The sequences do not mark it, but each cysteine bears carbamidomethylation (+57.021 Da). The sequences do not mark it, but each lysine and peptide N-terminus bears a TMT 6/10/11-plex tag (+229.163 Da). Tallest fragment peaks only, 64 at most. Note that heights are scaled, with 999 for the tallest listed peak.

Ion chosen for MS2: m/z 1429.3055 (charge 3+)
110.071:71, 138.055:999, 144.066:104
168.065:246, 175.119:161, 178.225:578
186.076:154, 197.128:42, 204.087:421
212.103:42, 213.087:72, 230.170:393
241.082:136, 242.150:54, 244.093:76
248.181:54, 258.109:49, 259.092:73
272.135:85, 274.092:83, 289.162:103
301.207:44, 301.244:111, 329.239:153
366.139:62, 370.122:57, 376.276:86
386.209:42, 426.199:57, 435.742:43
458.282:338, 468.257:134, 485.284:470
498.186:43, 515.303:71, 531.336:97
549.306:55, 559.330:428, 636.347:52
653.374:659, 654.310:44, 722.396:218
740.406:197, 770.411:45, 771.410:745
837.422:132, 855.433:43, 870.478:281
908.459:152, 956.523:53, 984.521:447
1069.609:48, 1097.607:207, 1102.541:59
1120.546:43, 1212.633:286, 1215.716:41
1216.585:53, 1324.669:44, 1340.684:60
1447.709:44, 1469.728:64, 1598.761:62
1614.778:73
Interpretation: VETPDVNLDQEEEIQMETDEGQGGVNGHADS(ph)PAPVNR (confidence 0.99)
Elemental formula: C170[13C]4H275N49[15N]O72PS | Error: -0.2 ppm | Taxon: Mus musculus
Annotated peaks: [(175.12, "y1"), (289.16, "y2"), (485.28, "y4"), (653.37, "y6"), (329.24, "b1"), (458.28, "b2"), (559.33, "b3"), (771.41, "b5"), (870.48, "b6"), (984.52, "b7"), (1097.61, "b8"), (1212.63, "b9"), (1340.68, "b10"), (1469.73, "b11"), (272.14, "y2-NH3"), (468.26, "y4-NH3"), (636.35, "y6-NH3"), (722.40, "y7-H3PO4"), (837.42, "y8-H3PO4"), (908.46, "y9-H3PO4"), (1102.54, "y11-H3PO4"), (1216.59, "y12-H3PO4"), (1614.78, "y17-H3PO4"), (301.24, "a1"), (531.34, "a3"), (956.52, "a7"), (1069.61, "a8"), (197.13, "internal PV"), (213.09, "internal PD"), (241.08, "internal EE-H2O"), (242.15, "internal IQ"), (244.09, "internal DQ"), (258.11, "internal QE"), (259.09, "internal EE"), (426.20, "internal PDVN"), (654.31, "internal PDVNLD"), (110.07, "immonium H"), (230.17, "whole tag")]

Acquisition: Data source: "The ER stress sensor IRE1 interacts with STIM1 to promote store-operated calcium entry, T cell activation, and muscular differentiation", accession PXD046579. Derived from Mus musculus. Conditions of this sample: strain: mouse embryonic fibroblasts; material: cells; medium: 25 mM glucose medium; extract: Fe-NTA phosphopeptide enrichment; mixed genotypes: IRE1 knockout and IRE1 knockout with IRE1-HA re-expression. Enzymatic digestion was performed using trypsin. Setup: Orbitrap Fusion Lumos, HCD.